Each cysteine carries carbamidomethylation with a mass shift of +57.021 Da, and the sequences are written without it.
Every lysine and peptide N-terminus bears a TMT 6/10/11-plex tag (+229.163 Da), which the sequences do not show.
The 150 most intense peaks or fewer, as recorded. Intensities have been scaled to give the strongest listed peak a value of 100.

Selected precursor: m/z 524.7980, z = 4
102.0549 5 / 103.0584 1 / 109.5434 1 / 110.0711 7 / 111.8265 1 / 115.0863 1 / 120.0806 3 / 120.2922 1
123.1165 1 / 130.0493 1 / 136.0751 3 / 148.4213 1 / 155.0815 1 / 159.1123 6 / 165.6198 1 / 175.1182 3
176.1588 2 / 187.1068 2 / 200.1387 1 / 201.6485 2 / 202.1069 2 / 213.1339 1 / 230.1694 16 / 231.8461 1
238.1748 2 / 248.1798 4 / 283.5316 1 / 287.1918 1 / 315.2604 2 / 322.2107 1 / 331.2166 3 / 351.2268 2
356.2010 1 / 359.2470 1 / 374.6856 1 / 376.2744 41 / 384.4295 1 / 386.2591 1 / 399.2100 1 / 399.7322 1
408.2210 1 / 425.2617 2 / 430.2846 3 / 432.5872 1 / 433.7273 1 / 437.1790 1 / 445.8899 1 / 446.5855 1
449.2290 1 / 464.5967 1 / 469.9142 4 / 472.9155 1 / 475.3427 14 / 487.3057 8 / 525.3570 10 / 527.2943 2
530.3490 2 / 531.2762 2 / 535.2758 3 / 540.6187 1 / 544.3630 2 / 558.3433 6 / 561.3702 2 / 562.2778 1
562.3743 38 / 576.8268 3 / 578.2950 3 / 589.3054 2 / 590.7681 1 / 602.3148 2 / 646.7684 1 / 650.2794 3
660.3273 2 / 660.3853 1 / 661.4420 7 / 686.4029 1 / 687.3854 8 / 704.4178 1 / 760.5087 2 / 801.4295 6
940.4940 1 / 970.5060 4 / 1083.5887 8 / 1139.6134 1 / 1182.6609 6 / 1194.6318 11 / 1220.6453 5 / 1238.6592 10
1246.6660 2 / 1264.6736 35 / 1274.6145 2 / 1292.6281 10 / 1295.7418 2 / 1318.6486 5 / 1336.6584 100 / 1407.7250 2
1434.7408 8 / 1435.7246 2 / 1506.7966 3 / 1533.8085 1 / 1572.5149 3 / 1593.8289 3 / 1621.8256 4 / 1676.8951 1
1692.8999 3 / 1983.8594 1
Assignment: TVGAENLVIGDVVSVK with a calcium ion in place of two protons (+37.947 Da); the site is not settled
Est. probability: 0.90
Protein match: Sodium/potassium-transporting ATPase subunit alpha (NEMVEDRAFT_v1g186331, A7S6M1)
Location: 207-222
Precursor neutral mass: 2095.163 Da
Assignments:
1336.6584  b11
376.2744  y1
562.3743  y3
230.1694  tag ion
475.3427  y2
487.3057  b3
1083.5887  y8
687.3854  b5
661.4420  y4
558.3433  b4
801.4295  b6
159.1123  int. VS-CO
1182.6609  y9
102.0549  Imm-E
1318.6486  b11-H2O
970.5060  y7
1621.8256  b14
331.2166  b1
1593.8289  a14
430.2846  b2
1435.7246  b12
1407.7250  a12
187.1068  int. VS
238.1748  y2²⁺
760.5087  y5
530.3490  a4
1295.7418  y10
544.3630  y3-H2O
359.2470  y1-NH3

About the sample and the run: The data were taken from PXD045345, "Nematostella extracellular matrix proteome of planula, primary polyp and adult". Origin (species): Nematostella vectensis. Recorded for this sample: material: decellularized mesoglea (extracellular matrix). The proteins had been digested by trypsin. Instrument: Q Exactive.